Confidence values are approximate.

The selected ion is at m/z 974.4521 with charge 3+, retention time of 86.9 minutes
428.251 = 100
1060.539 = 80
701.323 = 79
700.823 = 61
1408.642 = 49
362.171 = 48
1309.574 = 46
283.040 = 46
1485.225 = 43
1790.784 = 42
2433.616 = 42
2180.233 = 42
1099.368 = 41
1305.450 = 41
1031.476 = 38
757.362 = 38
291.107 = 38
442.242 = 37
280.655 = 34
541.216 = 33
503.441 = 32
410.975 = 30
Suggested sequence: VFDYNGPREQHGIVDYMSEQAGPPSK
Reliability: 60%
Alternatives: none
Measured neutral mass: 2920.334 Da
Peak identities:
  428.251 y4
  1031.476 y10
  1309.574 y12
  1408.642 y13
  362.171 b3
  700.823 b12(2+)
  757.362 b13(2+)
  701.323 b12(2+) iso1

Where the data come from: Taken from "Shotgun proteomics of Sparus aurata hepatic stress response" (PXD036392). The sample under study is from Sparus aurata. Sample conditions: material: liver; trial: overcrowding; time: 54 days. Digestion enzyme: trypsin. Analysis was carried out on Q Exactive.